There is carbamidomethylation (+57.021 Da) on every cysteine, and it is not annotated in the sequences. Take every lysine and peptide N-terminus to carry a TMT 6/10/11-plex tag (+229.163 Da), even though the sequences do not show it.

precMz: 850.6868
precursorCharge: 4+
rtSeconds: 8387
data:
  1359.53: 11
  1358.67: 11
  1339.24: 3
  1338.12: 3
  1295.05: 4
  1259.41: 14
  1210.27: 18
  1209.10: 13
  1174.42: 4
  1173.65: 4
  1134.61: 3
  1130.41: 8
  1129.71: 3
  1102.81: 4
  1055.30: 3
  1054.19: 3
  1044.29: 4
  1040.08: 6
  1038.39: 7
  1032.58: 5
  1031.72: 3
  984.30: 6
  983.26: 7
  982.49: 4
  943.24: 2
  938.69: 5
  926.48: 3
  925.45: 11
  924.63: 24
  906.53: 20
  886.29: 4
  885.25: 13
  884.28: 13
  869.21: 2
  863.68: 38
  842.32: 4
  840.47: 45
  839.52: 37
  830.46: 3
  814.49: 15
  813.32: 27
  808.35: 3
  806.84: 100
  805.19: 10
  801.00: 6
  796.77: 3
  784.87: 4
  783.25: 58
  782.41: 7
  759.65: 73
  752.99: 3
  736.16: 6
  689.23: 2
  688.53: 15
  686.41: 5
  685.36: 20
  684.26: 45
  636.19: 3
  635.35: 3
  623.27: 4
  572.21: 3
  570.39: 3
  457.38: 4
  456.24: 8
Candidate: LGAEEERPGTPELAPAPMQAAAVAEPMPSPR - 90%
Elemental formula: C144[13C]4H240N39[15N]O47S2 | Monoisotopic mass: 3398.7166 Da | Mass error: +0.5 ppm | Share of listed intensity explained: 31% | Bond coverage: 9 of 30 | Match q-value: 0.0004 | Species: Mus musculus
Ions assigned:
y4: 456.24
y6: 684.26
y6 iso1: 685.36
b13²⁺: 805.19
y7: 813.32
y7 iso1: 814.49
b14²⁺: 840.47
y8: 884.28
y26-H2O³⁺: 885.25
b16²⁺: 924.63
b21²⁺: 1173.65
b22²⁺: 1209.10
b25²⁺: 1358.67

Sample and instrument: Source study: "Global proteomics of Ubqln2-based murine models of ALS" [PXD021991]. Species in the dataset: Homo sapiens and Mus musculus. Sample conditions: material: hippocampus; tmt channels: Ubqln2 knockout and wild type littermates mixed; method: TMT10-plex SPS-MS3, Orbitrap Fusion; fraction: 10. Proteins were subjected to digestion with trypsin. Fragmentation by CID. Fragment masses are of low resolution, good to about 0.5 m/z.